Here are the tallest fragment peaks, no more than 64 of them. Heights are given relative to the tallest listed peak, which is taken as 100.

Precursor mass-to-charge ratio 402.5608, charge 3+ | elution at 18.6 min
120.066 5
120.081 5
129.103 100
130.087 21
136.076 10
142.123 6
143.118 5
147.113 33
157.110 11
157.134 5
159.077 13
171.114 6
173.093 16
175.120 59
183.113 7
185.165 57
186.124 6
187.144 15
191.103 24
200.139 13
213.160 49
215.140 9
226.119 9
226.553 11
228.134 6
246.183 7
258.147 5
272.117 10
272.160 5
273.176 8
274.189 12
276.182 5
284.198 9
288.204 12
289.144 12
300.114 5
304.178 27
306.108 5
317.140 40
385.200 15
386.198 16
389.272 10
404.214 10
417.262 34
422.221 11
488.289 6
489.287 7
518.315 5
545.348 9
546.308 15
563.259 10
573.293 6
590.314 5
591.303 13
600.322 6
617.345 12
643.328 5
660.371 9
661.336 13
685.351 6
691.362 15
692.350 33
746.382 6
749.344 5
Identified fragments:
147.113  y1 +K
246.183  y2 +V
545.348  y5 +GNK
273.176  y5++
660.371  y6 +D
304.178  b2 +RF
417.262  b3 +L
546.308  b4 +E
661.336  b5 +D
129.103  y1-H2O
130.087  y1-NH3
643.328  b5-H2O
276.182  a2
389.272  a3
518.315  a4
120.081  imm F
Candidate: RFLEDGNKVK - 99%
Chemical formula: C53H88N16O16 | Precursor mass error: +3.4 ppm | Bonds covered: 6 of 9 | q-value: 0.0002 | Source protein: Translation initiation factor IF-3 (infC, H9UA51) | Taxon: Fervidobacterium pennivorans | Measured neutral mass: 1204.661 Da | Order taken from the database: R1-F2, G6-K8

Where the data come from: The sample originates from Fervidobacterium pennivorans DSM 9078. Digestion of the proteins employed trypsin. Data acquired on Orbitrap Exploris 480.